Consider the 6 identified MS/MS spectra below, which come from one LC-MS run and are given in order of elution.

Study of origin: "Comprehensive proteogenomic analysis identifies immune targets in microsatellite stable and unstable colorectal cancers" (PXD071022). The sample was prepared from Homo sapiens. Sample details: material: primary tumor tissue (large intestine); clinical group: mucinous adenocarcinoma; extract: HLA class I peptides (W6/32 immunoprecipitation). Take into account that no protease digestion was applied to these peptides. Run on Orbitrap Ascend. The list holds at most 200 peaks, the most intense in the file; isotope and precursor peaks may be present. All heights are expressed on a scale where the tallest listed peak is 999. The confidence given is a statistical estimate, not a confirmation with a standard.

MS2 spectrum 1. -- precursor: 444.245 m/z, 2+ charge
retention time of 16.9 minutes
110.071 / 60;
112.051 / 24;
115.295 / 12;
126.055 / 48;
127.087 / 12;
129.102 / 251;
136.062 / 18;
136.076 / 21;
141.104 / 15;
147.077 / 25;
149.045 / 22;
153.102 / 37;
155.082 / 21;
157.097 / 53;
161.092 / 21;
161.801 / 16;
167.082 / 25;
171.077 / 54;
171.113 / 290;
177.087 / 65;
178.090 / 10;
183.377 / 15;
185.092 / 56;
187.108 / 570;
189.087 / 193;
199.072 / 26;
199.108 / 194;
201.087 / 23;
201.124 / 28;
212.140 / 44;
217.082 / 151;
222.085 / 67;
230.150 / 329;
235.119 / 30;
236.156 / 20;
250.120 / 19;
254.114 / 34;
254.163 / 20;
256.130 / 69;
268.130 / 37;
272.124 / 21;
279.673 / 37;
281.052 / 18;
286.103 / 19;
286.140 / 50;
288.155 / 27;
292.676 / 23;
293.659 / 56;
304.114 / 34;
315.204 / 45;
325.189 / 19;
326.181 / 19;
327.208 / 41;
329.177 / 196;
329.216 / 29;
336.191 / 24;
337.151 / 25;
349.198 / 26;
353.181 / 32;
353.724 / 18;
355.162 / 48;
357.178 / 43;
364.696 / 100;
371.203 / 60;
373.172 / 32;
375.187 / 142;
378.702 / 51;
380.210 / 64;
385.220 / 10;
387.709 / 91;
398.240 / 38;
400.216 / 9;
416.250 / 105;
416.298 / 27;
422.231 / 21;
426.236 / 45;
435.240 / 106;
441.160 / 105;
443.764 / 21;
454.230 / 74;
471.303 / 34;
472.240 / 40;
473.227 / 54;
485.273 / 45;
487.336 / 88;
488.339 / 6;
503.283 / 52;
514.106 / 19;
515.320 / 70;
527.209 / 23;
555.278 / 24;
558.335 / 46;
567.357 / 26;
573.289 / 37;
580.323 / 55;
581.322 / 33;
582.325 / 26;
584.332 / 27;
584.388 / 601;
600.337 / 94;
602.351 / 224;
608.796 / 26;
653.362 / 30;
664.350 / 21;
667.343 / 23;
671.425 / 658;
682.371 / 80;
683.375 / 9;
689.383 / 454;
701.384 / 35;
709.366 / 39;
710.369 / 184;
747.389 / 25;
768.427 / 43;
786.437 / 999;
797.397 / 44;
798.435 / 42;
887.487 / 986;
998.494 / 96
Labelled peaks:
y2 +PA: 187.108
y3 +K: 315.204
y4 +T: 416.250
y5 +V: 515.320
y6 +S: 602.351
y7 +S: 689.383
y8 +P: 786.437
b2 +TP: 199.108
b3 +S: 286.140
b4 +S: 373.172
b5 +V: 472.240
b6 +T: 573.289
b7 +K: 701.384
b8 +P: 798.435
y4-H2O: 398.240
y6-H2O^2: 292.676
y7-H2O^2: 336.191
y8-H2O: 768.427
b3-H2O: 268.130
b4-H2O: 355.162
b5-H2O: 454.230
b6-H2O: 555.278
a2: 171.113
precursor-H2O^2: 435.240
precursor: 887.487
int PSS-H2O: 254.114
int PSS: 272.124
int SVT: 288.155
int VTK: 329.216
int SSVT: 375.187
int PSSVTK: 600.337
Putative peptide: TPSSVTKPA (firm)

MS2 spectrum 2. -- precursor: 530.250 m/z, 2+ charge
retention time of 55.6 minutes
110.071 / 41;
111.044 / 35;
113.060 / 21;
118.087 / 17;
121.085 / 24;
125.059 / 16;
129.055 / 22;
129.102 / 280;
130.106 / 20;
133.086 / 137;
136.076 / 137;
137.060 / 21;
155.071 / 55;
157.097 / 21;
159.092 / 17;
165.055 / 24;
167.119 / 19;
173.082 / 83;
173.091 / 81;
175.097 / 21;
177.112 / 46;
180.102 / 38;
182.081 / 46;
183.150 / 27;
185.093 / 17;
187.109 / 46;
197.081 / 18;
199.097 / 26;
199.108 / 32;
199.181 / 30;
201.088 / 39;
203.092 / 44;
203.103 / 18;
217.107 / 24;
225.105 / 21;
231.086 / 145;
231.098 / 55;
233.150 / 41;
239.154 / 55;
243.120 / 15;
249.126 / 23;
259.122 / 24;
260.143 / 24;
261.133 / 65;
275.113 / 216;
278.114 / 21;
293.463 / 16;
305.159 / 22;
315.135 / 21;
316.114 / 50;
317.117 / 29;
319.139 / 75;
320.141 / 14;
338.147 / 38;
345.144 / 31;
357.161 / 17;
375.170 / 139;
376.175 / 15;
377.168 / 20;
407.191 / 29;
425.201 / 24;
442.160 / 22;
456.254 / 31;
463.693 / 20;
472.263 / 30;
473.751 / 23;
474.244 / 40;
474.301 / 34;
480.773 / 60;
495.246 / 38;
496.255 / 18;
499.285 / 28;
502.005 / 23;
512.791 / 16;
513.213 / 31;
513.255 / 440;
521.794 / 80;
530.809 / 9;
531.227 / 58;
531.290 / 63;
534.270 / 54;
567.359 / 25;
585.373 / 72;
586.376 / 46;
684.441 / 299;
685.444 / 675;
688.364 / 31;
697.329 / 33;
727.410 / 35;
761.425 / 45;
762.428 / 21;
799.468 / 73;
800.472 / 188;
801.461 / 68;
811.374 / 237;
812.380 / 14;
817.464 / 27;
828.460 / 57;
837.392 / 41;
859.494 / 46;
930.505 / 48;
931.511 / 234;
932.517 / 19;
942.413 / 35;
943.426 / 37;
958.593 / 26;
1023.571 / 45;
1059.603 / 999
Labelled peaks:
y1 +V: 118.087
y2 +M: 249.126
b2 +AE: 201.088
b3 +H: 338.147
b5 +PV: 534.270
b6 +Y: 697.329
b7 +N: 811.374
b8 +M: 942.413
a2: 173.091
imm(H): 110.071
imm(Y): 136.076
b7 M+1: 812.380
Putative peptide: AEHPVYNMV (good)

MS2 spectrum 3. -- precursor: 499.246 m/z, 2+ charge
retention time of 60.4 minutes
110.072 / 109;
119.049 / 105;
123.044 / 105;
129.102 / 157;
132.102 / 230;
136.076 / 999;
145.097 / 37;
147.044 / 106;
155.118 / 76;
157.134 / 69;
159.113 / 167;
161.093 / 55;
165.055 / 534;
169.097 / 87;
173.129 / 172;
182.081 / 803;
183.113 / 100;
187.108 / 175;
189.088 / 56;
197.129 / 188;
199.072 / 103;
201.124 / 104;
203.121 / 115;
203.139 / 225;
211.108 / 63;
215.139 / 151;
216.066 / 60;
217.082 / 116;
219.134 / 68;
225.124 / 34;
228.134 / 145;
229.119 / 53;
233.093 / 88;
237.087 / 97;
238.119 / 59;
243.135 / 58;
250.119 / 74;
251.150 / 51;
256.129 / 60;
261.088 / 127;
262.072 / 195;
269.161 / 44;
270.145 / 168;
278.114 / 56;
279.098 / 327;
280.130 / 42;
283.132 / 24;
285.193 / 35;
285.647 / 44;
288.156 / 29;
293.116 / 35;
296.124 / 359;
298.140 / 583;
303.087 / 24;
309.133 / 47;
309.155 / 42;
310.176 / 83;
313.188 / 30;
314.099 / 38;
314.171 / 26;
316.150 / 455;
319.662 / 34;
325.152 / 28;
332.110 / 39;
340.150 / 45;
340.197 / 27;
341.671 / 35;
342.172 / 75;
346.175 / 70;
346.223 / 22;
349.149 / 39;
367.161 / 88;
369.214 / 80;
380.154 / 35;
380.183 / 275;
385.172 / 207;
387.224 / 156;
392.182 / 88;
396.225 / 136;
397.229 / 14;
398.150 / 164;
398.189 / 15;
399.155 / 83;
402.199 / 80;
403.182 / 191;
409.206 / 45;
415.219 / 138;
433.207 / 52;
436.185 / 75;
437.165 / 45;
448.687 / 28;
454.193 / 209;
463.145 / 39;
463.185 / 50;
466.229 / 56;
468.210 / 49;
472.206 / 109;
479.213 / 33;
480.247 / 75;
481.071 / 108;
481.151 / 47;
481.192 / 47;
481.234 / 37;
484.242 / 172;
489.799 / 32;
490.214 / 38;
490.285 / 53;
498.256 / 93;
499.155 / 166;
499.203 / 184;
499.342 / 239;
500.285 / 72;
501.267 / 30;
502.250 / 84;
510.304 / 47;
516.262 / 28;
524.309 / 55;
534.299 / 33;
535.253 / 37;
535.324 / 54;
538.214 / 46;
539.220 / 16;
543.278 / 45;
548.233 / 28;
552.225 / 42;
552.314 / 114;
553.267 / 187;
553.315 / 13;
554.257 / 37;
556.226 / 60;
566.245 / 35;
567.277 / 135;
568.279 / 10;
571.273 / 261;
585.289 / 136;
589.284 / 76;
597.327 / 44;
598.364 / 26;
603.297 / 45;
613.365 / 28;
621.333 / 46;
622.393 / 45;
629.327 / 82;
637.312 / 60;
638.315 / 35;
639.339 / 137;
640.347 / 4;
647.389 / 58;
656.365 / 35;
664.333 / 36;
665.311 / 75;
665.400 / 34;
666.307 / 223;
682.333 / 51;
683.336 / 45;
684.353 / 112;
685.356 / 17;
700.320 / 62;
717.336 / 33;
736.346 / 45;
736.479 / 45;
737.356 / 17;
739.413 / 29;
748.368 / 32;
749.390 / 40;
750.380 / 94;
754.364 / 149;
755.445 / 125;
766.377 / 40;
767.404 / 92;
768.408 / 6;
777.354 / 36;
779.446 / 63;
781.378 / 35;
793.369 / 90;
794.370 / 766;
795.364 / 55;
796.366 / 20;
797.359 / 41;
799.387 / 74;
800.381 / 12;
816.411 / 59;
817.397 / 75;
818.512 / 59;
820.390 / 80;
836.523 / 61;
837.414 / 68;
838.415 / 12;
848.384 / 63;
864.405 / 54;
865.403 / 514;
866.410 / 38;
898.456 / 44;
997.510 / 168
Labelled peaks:
y1 +Y: 182.081
y2 +N: 296.124
y3 +L: 409.206
b2 +VS: 187.108
b3 +E: 316.150
b4 +V: 415.219
b5 +S: 502.250
b6 +S: 589.284
b8 +LN: 816.411
y2-H2O: 278.114
y2-NH3: 279.098
y3-NH3: 392.182
y4-NH3: 479.213
y5-NH3: 566.245
y6-H2O: 664.333
y6-NH3: 665.311
y7-H2O: 793.369
b2-H2O: 169.097
b3-H2O: 298.140
b5-H2O: 484.242
b6-H2O: 571.273
b7-H2O: 684.353
b8-NH3: 799.387
a2: 159.113
a3: 288.156
a4: 387.224
int SSLN: 402.199
int SEVS: 403.182
imm(Y): 136.076
b7-H2O M+1: 685.356
Putative peptide: VSEVSSLNY (firm)

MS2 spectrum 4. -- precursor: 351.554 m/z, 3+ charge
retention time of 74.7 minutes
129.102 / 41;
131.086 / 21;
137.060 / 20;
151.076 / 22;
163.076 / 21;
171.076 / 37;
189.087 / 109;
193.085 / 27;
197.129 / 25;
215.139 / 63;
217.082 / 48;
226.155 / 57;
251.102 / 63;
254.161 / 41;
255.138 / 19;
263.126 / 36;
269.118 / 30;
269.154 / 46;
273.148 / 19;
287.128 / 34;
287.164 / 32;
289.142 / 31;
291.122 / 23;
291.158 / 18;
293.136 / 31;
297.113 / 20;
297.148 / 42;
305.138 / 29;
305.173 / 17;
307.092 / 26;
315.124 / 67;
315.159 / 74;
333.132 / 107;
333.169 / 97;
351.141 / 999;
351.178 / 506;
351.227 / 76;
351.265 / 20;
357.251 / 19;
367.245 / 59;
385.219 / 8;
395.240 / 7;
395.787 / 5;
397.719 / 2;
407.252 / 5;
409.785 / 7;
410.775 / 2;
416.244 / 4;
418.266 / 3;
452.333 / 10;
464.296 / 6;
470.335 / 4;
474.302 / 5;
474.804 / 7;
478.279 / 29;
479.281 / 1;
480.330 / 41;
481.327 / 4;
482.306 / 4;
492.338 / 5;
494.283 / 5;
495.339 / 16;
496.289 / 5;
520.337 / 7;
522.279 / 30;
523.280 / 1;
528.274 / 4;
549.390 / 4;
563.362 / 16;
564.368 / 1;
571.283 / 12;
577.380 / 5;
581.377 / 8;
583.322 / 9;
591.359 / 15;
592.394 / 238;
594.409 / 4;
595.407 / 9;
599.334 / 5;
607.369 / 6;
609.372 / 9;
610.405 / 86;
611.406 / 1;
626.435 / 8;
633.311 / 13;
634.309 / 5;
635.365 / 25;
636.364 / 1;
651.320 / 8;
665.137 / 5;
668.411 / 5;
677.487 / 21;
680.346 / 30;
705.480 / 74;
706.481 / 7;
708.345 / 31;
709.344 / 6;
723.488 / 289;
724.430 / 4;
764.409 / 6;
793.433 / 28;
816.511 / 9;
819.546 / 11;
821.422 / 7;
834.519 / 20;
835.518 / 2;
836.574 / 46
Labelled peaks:
y3 +PKI: 357.251
y4 +I: 470.335
y5 +R: 626.435
y6 +P: 723.488
y7 +L: 836.574
b2 +SE: 217.082
b5 +LPR: 583.322
y7-NH3: 819.546
y8-H2O^2: 474.302
y8-NH3^2: 474.804
a2: 189.087
int LPR: 367.245
int PRIP: 464.296
int LPRI: 480.330
int RIPK: 495.339
int ELPR: 496.289
int PRIPK: 592.394
Putative peptide: SELPRIPKI (firm)

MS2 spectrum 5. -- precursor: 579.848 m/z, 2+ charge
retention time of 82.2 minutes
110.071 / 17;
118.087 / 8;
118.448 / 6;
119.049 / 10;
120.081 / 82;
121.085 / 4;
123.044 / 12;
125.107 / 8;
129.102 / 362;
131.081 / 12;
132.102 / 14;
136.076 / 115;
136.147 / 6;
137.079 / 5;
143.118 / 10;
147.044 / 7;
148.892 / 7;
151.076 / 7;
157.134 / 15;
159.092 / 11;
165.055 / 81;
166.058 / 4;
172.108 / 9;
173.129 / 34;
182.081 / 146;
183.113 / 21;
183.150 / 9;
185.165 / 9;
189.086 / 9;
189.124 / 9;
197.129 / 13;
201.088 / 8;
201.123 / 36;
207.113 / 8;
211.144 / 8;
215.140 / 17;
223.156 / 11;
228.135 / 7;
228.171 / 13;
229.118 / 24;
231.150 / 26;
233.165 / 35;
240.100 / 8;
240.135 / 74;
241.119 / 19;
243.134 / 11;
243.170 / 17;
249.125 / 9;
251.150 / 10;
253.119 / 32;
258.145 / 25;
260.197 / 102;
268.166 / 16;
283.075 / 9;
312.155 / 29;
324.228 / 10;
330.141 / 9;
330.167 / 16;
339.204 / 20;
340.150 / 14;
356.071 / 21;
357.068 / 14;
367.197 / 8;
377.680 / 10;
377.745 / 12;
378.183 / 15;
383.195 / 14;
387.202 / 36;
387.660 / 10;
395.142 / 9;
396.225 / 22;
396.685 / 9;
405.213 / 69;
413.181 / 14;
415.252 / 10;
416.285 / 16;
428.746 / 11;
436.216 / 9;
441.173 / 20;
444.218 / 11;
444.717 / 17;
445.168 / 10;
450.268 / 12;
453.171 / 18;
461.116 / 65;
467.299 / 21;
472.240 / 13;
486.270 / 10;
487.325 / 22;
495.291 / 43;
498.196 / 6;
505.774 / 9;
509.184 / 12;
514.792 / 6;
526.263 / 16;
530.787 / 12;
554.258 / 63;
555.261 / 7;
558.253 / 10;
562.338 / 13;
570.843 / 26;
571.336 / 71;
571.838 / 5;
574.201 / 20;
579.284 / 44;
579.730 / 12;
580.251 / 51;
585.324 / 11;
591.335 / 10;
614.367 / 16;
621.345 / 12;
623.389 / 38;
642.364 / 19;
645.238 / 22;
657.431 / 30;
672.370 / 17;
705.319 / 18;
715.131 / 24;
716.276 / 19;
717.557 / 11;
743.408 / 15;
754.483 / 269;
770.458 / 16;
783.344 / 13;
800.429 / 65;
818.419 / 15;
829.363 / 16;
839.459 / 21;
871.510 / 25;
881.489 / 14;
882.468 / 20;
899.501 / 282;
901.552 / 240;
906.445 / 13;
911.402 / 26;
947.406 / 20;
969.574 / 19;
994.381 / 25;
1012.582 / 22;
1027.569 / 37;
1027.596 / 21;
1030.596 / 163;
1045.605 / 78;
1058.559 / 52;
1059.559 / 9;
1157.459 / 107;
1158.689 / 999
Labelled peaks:
y1 +I: 132.102
y2 +K: 260.197
y4 +GV: 416.285
y5 +A: 487.325
y7 +GL: 657.431
y8 +P: 754.483
y8^2: 377.745
y9 +F: 901.552
y10 +E: 1030.596
b2 +KE: 258.145
b3 +F: 405.213
b6 +PGL: 672.370
b7 +A: 743.408
b8 +G: 800.429
b9 +V: 899.501
b10 +K: 1027.596
y2-NH3: 243.170
y10-H2O: 1012.582
b2-H2O: 240.135
b2-NH3: 241.119
b3-H2O: 387.202
b9-H2O: 881.489
b9-NH3: 882.468
precursor-H2O^2: 570.843
precursor-NH3^2: 571.336
precursor: 1158.689
int AGV: 228.135
int PGL: 268.166
int PGLA: 339.204
int PGLAG: 396.225
int PGLAGV: 495.291
imm(F): 120.081
imm(F) M+1: 121.085
precursor-NH3^2 M+1: 571.838
Putative peptide: KEFPGLAGVKI (firm)

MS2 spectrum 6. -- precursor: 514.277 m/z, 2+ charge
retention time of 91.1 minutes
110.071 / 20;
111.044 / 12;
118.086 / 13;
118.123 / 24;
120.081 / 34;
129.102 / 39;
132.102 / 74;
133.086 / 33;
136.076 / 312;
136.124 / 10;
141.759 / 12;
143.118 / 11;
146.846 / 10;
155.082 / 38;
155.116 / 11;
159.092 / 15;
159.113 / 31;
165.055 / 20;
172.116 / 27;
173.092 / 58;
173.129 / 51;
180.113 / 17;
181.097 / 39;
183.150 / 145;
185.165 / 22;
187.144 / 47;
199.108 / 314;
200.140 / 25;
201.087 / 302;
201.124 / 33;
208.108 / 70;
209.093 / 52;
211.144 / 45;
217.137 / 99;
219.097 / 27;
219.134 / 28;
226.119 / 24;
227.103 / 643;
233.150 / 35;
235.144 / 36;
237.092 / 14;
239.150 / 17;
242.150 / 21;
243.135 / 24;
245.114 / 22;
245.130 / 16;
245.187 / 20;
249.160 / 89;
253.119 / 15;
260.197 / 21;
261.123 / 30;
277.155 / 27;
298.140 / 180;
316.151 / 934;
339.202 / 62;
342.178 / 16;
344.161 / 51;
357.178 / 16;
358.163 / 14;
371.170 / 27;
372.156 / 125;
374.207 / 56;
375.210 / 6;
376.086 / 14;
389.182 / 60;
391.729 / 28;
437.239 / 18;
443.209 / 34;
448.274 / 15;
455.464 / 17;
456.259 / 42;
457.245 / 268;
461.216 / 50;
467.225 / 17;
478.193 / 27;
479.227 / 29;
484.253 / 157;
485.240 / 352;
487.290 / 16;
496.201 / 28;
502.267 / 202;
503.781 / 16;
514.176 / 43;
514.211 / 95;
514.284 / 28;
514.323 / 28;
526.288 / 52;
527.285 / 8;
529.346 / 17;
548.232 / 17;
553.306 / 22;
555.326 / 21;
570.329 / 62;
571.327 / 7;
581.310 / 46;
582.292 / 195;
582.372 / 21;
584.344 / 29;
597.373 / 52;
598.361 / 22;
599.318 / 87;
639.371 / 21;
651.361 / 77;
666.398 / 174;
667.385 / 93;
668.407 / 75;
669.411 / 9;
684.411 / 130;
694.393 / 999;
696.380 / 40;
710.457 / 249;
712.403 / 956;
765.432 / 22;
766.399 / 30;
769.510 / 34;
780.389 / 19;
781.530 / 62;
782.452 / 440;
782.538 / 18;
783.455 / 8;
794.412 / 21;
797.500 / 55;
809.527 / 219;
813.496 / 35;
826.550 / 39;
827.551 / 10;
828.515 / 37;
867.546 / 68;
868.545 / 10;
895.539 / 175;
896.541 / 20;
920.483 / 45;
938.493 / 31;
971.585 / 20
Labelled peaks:
y2 +EA: 219.097
y3 +P: 316.151
y5 +PL: 526.288
y6 +L: 639.371
b2 +QP: 226.119
b3 +Y: 389.182
b4 +L: 502.267
b5 +P: 599.318
b6 +L: 712.403
b8 +PE: 938.493
y2-H2O: 201.087
y3-H2O: 298.140
b2-H2O: 208.108
b2-NH3: 209.093
b3-H2O: 371.170
b3-NH3: 372.156
b4-H2O: 484.253
b4-NH3: 485.240
b5-H2O: 581.310
b5-NH3: 582.292
b6-H2O: 694.393
b8-H2O: 920.483
a5: 571.327
a6: 684.411
int LP-CO: 183.150
int PE-CO: 199.108
int LP: 211.144
int PE: 227.103
int YL-CO: 249.160
int PY: 261.123
int YL: 277.155
int PYL: 374.207
int PLPE: 437.239
int YLPL: 487.290
int PYLPL: 584.344
imm(Y): 136.076
int PYL M+1: 375.210
Putative peptide: QPYLPLPEA (firm)